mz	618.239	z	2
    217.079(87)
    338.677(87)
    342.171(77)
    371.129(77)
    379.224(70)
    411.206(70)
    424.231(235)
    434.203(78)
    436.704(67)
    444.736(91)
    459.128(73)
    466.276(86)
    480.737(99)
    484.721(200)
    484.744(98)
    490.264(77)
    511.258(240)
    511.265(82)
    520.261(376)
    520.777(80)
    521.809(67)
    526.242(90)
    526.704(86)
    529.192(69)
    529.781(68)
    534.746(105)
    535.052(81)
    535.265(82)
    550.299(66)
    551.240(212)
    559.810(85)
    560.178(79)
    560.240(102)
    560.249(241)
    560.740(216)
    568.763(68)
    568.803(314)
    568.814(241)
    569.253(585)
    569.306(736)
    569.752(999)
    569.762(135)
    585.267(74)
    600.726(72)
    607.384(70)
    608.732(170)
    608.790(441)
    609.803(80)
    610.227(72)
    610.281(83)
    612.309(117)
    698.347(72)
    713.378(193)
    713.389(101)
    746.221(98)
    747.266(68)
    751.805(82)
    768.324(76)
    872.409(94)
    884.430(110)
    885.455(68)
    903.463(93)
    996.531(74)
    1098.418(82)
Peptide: HSSSVSLS[+79.9663]S[+79.9663]GK
Probability correct: 0.40
Other possibilities: HS[+79.9663]SS[+79.9663]VSLSSGK [0.10]; HS[+79.9663]S[+79.9663]SVSLSSGK [0.10]; HS[+79.9663]SSVS[+79.9663]LSSGK [0.05]
Measured neutral mass: 1234.463 Da
Peaks accounted for for the first candidate:
y(3)	371.129
p-H3PO4++	569.253
b(6)	585.267
b(7)	698.347
y(10)	1098.418

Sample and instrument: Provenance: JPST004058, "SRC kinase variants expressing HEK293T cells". The specimen is from Homo sapiens. Digestion: trypsin.